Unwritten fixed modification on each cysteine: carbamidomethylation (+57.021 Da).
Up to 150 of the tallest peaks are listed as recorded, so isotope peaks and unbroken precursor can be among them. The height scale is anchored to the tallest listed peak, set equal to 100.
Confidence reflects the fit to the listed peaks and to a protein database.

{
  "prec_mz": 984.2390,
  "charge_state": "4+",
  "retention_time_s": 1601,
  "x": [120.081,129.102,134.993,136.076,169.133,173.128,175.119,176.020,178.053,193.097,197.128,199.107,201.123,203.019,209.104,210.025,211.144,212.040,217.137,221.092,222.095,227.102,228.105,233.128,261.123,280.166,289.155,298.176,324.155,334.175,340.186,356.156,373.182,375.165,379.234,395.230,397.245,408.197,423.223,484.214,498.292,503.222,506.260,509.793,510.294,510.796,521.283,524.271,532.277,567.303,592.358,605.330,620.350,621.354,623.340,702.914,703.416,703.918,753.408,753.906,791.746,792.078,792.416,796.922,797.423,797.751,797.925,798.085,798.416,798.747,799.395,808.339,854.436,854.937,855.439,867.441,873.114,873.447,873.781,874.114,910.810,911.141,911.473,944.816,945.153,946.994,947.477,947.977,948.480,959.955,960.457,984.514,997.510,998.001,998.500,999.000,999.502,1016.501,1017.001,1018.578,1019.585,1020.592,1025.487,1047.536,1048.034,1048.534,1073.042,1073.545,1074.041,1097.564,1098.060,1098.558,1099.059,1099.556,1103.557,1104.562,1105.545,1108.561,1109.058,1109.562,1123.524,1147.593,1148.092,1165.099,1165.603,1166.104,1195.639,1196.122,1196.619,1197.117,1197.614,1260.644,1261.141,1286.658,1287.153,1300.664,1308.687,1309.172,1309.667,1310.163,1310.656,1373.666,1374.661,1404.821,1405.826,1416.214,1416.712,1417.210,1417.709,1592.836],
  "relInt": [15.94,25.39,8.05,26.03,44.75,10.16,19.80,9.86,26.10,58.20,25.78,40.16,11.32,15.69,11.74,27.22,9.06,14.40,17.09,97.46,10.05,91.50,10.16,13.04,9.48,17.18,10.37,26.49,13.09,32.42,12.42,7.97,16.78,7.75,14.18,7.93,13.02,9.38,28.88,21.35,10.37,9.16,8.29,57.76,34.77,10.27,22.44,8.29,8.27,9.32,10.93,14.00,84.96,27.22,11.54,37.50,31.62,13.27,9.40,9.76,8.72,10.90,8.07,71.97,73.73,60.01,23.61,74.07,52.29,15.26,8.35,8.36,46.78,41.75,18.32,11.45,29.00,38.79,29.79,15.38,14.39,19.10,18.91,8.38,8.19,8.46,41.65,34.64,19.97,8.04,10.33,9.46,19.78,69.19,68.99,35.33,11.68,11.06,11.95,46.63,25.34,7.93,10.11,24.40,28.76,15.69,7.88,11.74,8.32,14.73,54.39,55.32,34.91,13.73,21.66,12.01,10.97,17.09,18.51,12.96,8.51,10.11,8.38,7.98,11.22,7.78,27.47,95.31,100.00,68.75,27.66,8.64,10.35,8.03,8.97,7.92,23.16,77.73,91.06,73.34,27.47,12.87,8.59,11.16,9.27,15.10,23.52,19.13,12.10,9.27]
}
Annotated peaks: 175.119 [y(1)]; 808.339 [y(5)]; 1123.524 [y(8)]; 1373.666 [y(10)]; 959.955 [y(16)++]; 1016.501 [y(17)++]; 1073.042 [y(18)++]; 1108.561 [y(19)++]; 1165.099 [y(20)++]; 1416.214 [y(24)++]; 1105.545 [y(29)+++]; 209.104 [b(2)]; 408.197 [b(4)]; 521.283 [b(5)]; 620.350 [b(6)]; 1103.557 [b(11)]; 854.436 [b(25)+++]; 592.358 [a(6)]; 120.081 [imm. F]; 136.076 [imm. Y]; 621.354 [b(6) isotope]; 960.457 [y(16)++ isotope]; 1017.001 [y(17)++ isotope]; 1073.545 [y(18)++ isotope]; 1074.041 [y(18)++ 2nd isotope]; 1104.562 [b(11) isotope]; 1109.058 [y(19)++ isotope]; 1109.562 [y(19)++ 2nd isotope]; 1165.603 [y(20)++ isotope]; 1166.104 [y(20)++ 2nd isotope]; 1374.661 [y(10) isotope]; 1416.712 [y(24)++ isotope]; 1417.210 [y(24)++ 2nd isotope]; 1417.709 [y(24)++ 3rd isotope]
Ranking:
  HAAQLVPSNGQPYNQLAILASSKGDHLTTIFYYCR [probable]
Monoisotopic mass: 3932.9632 Da
Backbone bonds with an ion: 14 of 34
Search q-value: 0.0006
Protein match: Nonsense-mediated mRNA decay factor SMG7 (Smg7, Q5RJH6)
Organism: Mus musculus
Observed mass: 3932.927 Da

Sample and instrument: Sample organism: Mus musculus. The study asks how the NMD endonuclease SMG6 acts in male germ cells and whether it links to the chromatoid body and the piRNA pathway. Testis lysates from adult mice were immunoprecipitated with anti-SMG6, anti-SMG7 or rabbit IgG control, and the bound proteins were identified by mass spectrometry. Experimental condition: material: testis lysate; treatment: immunoprecipitation with anti-SMG7. For digestion, trypsin was used. Fragment spectra were generated by HCD and measured on LTQ Orbitrap Elite.